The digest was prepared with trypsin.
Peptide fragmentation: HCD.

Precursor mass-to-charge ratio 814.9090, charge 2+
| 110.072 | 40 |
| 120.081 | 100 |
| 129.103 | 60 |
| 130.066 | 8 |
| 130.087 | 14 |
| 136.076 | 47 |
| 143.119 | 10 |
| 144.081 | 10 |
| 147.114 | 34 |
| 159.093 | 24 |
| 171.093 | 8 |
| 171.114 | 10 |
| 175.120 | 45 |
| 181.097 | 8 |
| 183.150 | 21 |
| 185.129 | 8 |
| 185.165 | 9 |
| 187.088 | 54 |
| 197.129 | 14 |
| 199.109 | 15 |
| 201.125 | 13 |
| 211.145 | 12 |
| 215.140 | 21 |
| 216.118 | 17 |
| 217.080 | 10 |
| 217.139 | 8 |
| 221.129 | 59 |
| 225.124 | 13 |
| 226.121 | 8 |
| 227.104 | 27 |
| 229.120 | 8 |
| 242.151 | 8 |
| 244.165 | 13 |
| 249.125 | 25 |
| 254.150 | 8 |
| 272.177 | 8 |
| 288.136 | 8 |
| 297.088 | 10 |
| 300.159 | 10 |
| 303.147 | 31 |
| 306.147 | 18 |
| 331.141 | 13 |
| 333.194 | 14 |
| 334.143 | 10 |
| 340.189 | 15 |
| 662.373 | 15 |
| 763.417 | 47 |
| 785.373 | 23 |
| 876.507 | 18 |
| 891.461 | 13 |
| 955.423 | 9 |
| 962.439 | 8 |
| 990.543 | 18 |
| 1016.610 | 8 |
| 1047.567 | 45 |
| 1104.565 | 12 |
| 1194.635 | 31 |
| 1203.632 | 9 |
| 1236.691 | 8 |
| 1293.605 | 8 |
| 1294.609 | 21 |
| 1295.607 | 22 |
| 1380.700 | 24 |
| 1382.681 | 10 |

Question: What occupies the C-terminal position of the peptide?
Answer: Arginine [R].

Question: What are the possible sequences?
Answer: TFGEFGNITSAVVMR
Match confidence: secure
Competing matches: none found

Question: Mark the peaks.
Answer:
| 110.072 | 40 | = unassigned
| 120.081 | 100 | = imm F
| 129.103 | 60 | = unassigned
| 130.066 | 8 | = unassigned
| 130.087 | 14 | = unassigned
| 136.076 | 47 | = unassigned
| 143.119 | 10 | = unassigned
| 144.081 | 10 | = unassigned
| 147.114 | 34 | = unassigned
| 159.093 | 24 | = unassigned
| 171.093 | 8 | = unassigned
| 171.114 | 10 | = unassigned
| 175.120 | 45 | = y1
| 181.097 | 8 | = unassigned
| 183.150 | 21 | = unassigned
| 185.129 | 8 | = unassigned
| 185.165 | 9 | = unassigned
| 187.088 | 54 | = unassigned
| 197.129 | 14 | = unassigned
| 199.109 | 15 | = unassigned
| 201.125 | 13 | = unassigned
| 211.145 | 12 | = unassigned
| 215.140 | 21 | = unassigned
| 216.118 | 17 | = unassigned
| 217.080 | 10 | = unassigned
| 217.139 | 8 | = unassigned
| 221.129 | 59 | = a2
| 225.124 | 13 | = unassigned
| 226.121 | 8 | = unassigned
| 227.104 | 27 | = unassigned
| 229.120 | 8 | = unassigned
| 242.151 | 8 | = unassigned
| 244.165 | 13 | = unassigned
| 249.125 | 25 | = b2
| 254.150 | 8 | = unassigned
| 272.177 | 8 | = unassigned
| 288.136 | 8 | = b3-H2O
| 297.088 | 10 | = unassigned
| 300.159 | 10 | = unassigned
| 303.147 | 31 | = unassigned
| 306.147 | 18 | = b3
| 331.141 | 13 | = unassigned
| 333.194 | 14 | = unassigned
| 334.143 | 10 | = FGE internal
| 340.189 | 15 | = unassigned
| 662.373 | 15 | = y6
| 763.417 | 47 | = y7
| 785.373 | 23 | = unassigned
| 876.507 | 18 | = y8
| 891.461 | 13 | = unassigned
| 955.423 | 9 | = unassigned
| 962.439 | 8 | = unassigned
| 990.543 | 18 | = y9
| 1016.610 | 8 | = unassigned
| 1047.567 | 45 | = y10
| 1104.565 | 12 | = unassigned
| 1194.635 | 31 | = y11
| 1203.632 | 9 | = unassigned
| 1236.691 | 8 | = unassigned
| 1293.605 | 8 | = unassigned
| 1294.609 | 21 | = unassigned
| 1295.607 | 22 | = unassigned
| 1380.700 | 24 | = y13
| 1382.681 | 10 | = unassigned

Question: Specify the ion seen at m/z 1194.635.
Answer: For m/z 1194.635, the assignment is y11: the last 11 residues (FGNITSAVVMR), charge 1+.

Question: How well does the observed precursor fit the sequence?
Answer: The theoretical m/z is 814.9087, which gives an error of +0.4 ppm.

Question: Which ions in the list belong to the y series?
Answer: y1, y6, y7, y8, y9, y10, y11 and y13.

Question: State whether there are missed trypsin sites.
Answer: None.